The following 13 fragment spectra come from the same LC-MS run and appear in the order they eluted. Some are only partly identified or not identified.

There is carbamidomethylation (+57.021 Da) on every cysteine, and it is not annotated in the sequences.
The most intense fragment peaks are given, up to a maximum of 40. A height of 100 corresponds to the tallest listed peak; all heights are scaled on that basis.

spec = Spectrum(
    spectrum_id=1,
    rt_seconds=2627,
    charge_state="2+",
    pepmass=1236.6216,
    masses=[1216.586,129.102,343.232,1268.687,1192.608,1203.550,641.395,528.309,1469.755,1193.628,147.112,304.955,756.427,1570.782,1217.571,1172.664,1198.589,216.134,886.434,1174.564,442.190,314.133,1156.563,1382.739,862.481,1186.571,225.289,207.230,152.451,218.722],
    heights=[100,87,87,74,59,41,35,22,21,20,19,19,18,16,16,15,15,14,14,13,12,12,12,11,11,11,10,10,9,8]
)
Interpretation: LSKPSEQMTSNPQSTVDLGQPVK via the M+1 peak
Assignment confidence: 0.90
Molecular formula: C104H175N29O38S
Bond coverage: 9 of 22
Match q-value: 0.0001
Fragment matches: y1-H2O 129.102 | y1 147.112 | internal SK 216.134 | internal PSE 314.133 | y3 343.232 | internal PSEQ 442.190 | y5 528.309 | y6 641.395 | y7 756.427 | b11 1203.550 | y12 1268.687 | y13 1382.739 | y14 1469.755 | y15 1570.782

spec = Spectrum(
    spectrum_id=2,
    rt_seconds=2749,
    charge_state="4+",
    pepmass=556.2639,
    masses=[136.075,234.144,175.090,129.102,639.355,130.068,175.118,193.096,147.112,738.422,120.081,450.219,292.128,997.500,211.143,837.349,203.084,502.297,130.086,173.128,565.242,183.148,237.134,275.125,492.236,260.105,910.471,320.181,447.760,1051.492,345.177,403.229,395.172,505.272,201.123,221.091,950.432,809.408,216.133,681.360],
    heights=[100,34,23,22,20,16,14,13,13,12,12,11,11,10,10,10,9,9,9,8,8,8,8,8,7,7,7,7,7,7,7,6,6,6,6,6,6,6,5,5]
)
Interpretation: MAGYYPLVHHTLGSQDTDSK via the M+2 peak
Assignment confidence: 0.99
Molecular formula: C97H146N26O32S
Bond coverage: 10 of 19
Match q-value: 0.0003
Fragment matches: y1-H2O 129.102 | y1-NH3 130.086 | immonium Y 136.075 | y1 147.112 | y3 2+ 175.090 | internal PL-CO 183.148 | internal GY-CO 193.096 | b2 203.084 | internal PL 211.143 | y2-H2O 216.133 | internal GY 221.091 | y2 234.144 | internal VH 237.134 | b3 260.105 | internal HH 275.125 | internal AGY 292.128 | y4 450.219 | y5 565.242 | y8 837.349 | y9 950.432 | y10 1051.492

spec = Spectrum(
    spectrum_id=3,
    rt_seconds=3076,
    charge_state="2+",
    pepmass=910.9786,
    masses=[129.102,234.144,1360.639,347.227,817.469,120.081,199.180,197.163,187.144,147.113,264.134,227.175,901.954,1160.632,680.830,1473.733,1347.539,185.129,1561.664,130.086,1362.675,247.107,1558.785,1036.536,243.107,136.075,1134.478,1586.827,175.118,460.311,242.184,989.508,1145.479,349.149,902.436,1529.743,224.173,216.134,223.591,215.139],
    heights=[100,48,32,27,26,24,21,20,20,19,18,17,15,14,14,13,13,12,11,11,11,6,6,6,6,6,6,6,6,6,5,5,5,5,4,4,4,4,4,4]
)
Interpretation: ILFSNREEQQDILSK via the M+1 peak
Assignment confidence: 0.90
Molecular formula: C79H130N22O27
Bond coverage: 6 of 14
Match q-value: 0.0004
Fragment matches: immonium F 120.081 | y1-H2O 129.102 | y1-NH3 130.086 | y1 147.113 | a2 199.180 | y2-H2O 216.134 | b2 227.175 | y2 234.144 | y3 347.227 | internal FSN 349.149 | y4 460.311 | b11 2+ 680.830 | precursor-NH3 2+ 901.954 | b8 989.508 | b11 1360.639 | b12 1473.733 | b13 1586.827

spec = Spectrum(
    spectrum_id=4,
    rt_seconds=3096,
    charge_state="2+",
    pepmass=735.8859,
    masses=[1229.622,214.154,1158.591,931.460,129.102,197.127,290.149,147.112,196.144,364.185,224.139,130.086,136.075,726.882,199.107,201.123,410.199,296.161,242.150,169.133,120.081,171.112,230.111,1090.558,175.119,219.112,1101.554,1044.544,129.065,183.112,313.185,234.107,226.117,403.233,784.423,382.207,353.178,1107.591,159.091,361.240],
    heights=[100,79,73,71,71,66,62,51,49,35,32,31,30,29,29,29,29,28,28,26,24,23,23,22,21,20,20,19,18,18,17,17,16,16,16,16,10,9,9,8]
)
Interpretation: QLAGGIGERPQPTF
Assignment confidence: 0.90
Molecular formula: C65H103N19O20
Bond coverage: 6 of 13
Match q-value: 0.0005
Termini: one end was not made by the enzyme
Fragment matches: immonium F 120.081 | internal AG 129.065 | internal GI 171.112 | internal PT 199.107 | a2 214.154 | b2-H2O 224.139 | internal PQ 226.117 | b2 242.150 | b3-NH3 296.161 | b3 313.185 | b4-NH3 353.178 | y3 364.185 | b5-NH3 410.199 | precursor-H2O 2+ 726.882 | y8 931.460 | y9 1044.544 | b11-NH3 1090.558 | y10 1101.554 | b11 1107.591 | y11 1158.591 | y12 1229.622

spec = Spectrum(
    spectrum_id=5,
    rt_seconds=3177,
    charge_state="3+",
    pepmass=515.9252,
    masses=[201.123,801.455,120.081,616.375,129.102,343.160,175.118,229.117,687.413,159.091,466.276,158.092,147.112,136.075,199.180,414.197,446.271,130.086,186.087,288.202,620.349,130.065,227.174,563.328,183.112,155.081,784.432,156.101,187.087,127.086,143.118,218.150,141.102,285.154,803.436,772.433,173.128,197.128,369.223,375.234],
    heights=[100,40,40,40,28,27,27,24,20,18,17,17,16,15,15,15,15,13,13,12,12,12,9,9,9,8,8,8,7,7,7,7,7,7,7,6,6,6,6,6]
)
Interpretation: FGGPPPGWEGPPPPR via the M+1 peak
Assignment confidence: 0.90
Molecular formula: C74H101N19O18
Bond coverage: 5 of 14
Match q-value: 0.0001
Fragment matches: immonium F 120.081 | y1-NH3 158.092 | immonium W 159.091 | y1 175.118 | b2-H2O 187.087 | y3 369.223 | y4 466.276 | y5 563.328 | y6 620.349

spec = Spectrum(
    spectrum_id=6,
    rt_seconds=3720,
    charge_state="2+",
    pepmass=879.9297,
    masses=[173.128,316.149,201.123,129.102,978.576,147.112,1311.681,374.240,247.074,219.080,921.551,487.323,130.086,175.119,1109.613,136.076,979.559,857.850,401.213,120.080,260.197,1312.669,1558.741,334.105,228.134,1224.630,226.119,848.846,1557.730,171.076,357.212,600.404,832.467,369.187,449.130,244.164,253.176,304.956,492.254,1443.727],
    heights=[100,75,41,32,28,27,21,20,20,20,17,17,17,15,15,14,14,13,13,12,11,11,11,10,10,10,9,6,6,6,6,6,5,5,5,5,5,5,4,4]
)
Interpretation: TVDMSDMGPSHIINIK via the M+1 peak
Assignment confidence: 0.99
Molecular formula: C74H124N20O25S2
Bond coverage: 12 of 15
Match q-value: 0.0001
Fragment matches: y1-H2O 129.102 | y1-NH3 130.086 | y1 147.112 | a2 173.128 | b2 201.123 | internal MS 219.080 | internal IN 228.134 | internal DM 247.074 | y2 260.197 | b3 316.149 | internal DMS 334.105 | y3-NH3 357.212 | y3 374.240 | internal DMSD 449.130 | y4 487.323 | y5 600.404 | y8 921.551 | y9 978.576 | y10 1109.613 | y11 1224.630 | y12 1311.681 | y14 1557.730 | y14 isotope 1558.741

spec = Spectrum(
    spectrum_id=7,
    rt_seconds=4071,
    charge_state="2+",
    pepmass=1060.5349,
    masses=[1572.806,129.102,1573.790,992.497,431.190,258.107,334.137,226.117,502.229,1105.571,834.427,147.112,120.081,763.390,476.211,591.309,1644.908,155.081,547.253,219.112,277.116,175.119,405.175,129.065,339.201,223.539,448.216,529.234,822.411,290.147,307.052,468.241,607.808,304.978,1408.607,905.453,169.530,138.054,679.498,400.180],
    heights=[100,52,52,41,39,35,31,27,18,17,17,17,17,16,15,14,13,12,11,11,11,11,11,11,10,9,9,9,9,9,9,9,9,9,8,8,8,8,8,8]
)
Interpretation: AGEFAAPGALELSAATASASQAK via the M+1 peak
Assignment confidence: 0.99
Molecular formula: C91H147N25O33
Bond coverage: 12 of 22
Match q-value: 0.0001
Fragment matches: immonium F 120.081 | b2 129.065 | y1-H2O 129.102 | y1 147.112 | internal PG 155.081 | internal FA 219.112 | internal APG 226.117 | b3 258.107 | internal EF 277.116 | internal FAA 290.147 | internal GEF 334.137 | internal PGAL 339.201 | b4 405.175 | a5 448.216 | internal PGALE 468.241 | b5 476.211 | b6-H2O 529.234 | b6 547.253 | y6 591.309 | y8 763.390 | y9 834.427 | y10 905.453 | y11 992.497 | y12 1105.571 | y17 1572.806

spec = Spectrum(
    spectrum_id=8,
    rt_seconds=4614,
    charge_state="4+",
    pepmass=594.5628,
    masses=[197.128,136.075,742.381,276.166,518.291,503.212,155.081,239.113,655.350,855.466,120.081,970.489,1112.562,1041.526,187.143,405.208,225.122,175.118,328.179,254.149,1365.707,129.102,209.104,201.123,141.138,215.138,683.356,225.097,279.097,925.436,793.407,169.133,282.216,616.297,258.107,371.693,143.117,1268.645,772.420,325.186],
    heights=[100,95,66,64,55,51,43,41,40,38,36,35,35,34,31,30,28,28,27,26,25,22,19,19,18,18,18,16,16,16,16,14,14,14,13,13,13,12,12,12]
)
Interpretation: LTLYDIAHT[Dehydrated]PGVAADLSHIETR
Assignment confidence: 0.65
Competing matches: LTLYD[Dehydrated]IAHTPGVAADLSHIETR, 0.20; other, 0.15
Fragment matches (first sequence): immonium Y 136.075 | internal PG 155.081 | y1 175.118 | a2 187.143 | b2-H2O 197.128 | internal LS 201.123 | internal AH 209.104 | b2 215.138 | internal SH 225.097 | internal PGV 254.149 | internal AAD 258.107 | y2 276.166 | internal YD 279.097 | internal PGVA 325.186 | y5 2+ 328.179 | y6 2+ 371.693 | y3 405.208 | y4 518.291 | y5 655.350 | y13 2+ 683.356 | y6 742.381 | b7-H2O 772.420 | y15 2+ 793.407 | y7 855.466 | y8 970.489 | y9 1041.526 | y10 1112.562 | y12 1268.645 | y13 1365.707

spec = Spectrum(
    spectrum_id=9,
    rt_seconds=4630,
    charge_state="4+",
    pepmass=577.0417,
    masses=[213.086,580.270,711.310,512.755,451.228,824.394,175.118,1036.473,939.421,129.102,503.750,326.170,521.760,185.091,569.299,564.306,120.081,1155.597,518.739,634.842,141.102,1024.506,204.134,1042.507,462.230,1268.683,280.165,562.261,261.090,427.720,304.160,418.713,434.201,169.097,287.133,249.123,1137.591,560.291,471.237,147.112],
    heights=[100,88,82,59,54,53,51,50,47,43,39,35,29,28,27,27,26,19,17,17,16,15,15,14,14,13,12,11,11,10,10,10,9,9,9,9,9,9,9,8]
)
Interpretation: KVDLSHSSSTLLPDLMEFER via the M+1 peak
Assignment confidence: 0.99
Molecular formula: C100H162N26O34S
Bond coverage: 12 of 19
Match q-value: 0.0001
Fragment matches: immonium F 120.081 | y1 175.118 | internal PD-CO 185.091 | internal PD 213.086 | internal ME 261.090 | y2-NH3 287.133 | y2 304.160 | b3-NH3 326.170 | b8-H2O 2+ 418.713 | b8 2+ 427.720 | y3-NH3 434.201 | y3 451.228 | b9-H2O 2+ 462.230 | b9 2+ 471.237 | b10-H2O 2+ 512.755 | y8 2+ 518.739 | b10 2+ 521.760 | y4-H2O 562.261 | b11-H2O 2+ 569.299 | y4 580.270 | b12 2+ 634.842 | y5 711.310 | y6 824.394 | y7 939.421 | b10-H2O 1024.506 | y8 1036.473 | b10 1042.507 | b11-H2O 1137.591 | b11 1155.597 | b12 1268.683

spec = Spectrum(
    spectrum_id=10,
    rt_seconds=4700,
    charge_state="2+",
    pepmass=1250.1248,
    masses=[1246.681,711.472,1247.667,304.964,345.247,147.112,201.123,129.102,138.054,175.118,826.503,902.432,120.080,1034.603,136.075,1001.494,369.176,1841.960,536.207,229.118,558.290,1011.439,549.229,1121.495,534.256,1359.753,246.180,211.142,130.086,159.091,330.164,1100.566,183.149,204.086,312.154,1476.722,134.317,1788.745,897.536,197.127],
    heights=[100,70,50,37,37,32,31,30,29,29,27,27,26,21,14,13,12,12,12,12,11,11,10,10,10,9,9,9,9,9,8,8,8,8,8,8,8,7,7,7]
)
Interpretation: DITGFQDSFQIPDHAN[Deamidated]GPLVVVK via the M+1 peak
Assignment confidence: 0.90
Molecular formula: C113H172N28O36
Bond coverage: 13 of 22
Fragment matches: immonium F 120.080 | y1-H2O 129.102 | y1-NH3 130.086 | y1 147.112 | internal IP-CO 183.149 | a2 201.123 | internal IP 211.142 | b2 229.118 | y2 246.180 | b3-H2O 312.154 | b3 330.164 | y3 345.247 | b4-H2O 369.176 | b5 534.256 | internal PDHAN[Deamidated] 536.207 | y7 711.472 | y8 826.503 | y9 897.536 | b9 1011.439 | y10 1034.603 | b10-H2O 1121.495 | y12 1246.681 | y13 1359.753

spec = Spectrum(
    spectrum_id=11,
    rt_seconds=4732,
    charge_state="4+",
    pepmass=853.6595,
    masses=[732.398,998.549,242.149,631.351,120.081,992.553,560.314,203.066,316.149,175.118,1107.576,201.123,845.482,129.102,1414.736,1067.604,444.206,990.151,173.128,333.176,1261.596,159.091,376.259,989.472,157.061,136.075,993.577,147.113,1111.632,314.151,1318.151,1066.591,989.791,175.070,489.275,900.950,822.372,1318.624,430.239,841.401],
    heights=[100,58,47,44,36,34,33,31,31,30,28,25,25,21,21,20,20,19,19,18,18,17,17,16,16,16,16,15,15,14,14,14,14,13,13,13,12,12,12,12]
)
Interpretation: SDLQMTVLSFEKDDDRN[Deamidated]GHIDFITAASNLR via the M+2 peak
Assignment confidence: 0.90
Molecular formula: C145H229N41O52S
Bond coverage: 14 of 29
Fragment matches: immonium F 120.081 | internal TV-CO 173.128 | a2 175.070 | y1 175.118 | internal TV 201.123 | b2 203.066 | internal LQ 242.149 | b3 316.149 | b4 444.206 | y4 489.275 | y5 560.314 | y6 631.351 | y7 732.398 | y22 3+ 841.401 | y8 845.482 | y16 2+ 900.950 | y26 3+ 989.472 | y9 992.553 | y10 1107.576 | y22 2+ 1261.596 | y13 1414.736

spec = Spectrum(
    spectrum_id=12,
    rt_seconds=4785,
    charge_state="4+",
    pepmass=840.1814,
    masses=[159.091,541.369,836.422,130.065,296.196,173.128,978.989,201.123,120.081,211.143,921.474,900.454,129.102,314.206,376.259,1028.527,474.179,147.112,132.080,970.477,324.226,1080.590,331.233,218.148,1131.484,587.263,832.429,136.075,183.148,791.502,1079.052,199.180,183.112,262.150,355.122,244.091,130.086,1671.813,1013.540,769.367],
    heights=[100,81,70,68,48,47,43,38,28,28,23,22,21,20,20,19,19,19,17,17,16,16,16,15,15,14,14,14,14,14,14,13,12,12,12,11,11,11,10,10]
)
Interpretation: LSLLTEQDLWTVN[Deamidated]GLPNEHNSSDHLPLLAK via the M+2 peak
Assignment confidence: 0.90
Molecular formula: C149H235N39O49
Bond coverage: 15 of 29
Fragment matches: y1-H2O 129.102 | y1-NH3 130.086 | y1 147.112 | immonium W 159.091 | a2 173.128 | b2-H2O 183.112 | internal LP-CO 183.148 | b2 201.123 | internal LP 211.143 | y2 218.148 | internal QD 244.091 | b3-H2O 296.196 | b3 314.206 | internal LPL 324.226 | y3 331.233 | internal TEQD 474.179 | y5 541.369 | y7 791.502 | y15 2+ 836.422 | b8 900.454 | y17 2+ 921.474 | y18-NH3 2+ 970.477 | y18 2+ 978.989 | b9 1013.540 | y19 2+ 1028.527 | y20 2+ 1079.052 | y10 1080.590 | y15 1671.813

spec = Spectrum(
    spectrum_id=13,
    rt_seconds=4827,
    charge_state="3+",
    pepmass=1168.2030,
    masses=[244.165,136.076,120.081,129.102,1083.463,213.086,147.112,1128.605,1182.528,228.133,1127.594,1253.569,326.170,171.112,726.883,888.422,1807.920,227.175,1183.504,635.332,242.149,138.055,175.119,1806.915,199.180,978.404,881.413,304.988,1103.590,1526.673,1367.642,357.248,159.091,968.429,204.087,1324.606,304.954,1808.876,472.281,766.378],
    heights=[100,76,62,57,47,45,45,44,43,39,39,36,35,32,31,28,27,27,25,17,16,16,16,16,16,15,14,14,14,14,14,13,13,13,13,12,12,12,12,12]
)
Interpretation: LLP[Oxidation]PNSSSSSFSYQFSDLDSAAVDSDMYDLPK via the M+3 peak
Assignment confidence: 0.45
Competing matches: LLPP[Oxidation]NSSSSSFSYQFSDLDSAAVDSDMYDLPK via the M+3 peak, 0.45
Fragment matches (first sequence): immonium F 120.081 | y1-H2O 129.102 | immonium Y 136.076 | y1 147.112 | internal AV 171.112 | a2 199.180 | b2 227.175 | internal AAV 242.149 | y2 244.165 | internal DLP 326.170 | y3 357.248 | y5 635.332 | y6 766.378 | y7 881.413 | y8 968.429 | y9 1083.463 | y10 1182.528 | y11 1253.569 | y12 1324.606 | y14 1526.673

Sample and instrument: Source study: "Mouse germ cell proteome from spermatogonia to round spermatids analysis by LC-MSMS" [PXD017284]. The sample is from Mus musculus. Recorded for this sample: material: male germ cells; fraction: fraction 3. Protein cleavage by trypsin. Peptides were fragmented with HCD and the spectra were recorded on Q Exactive HF.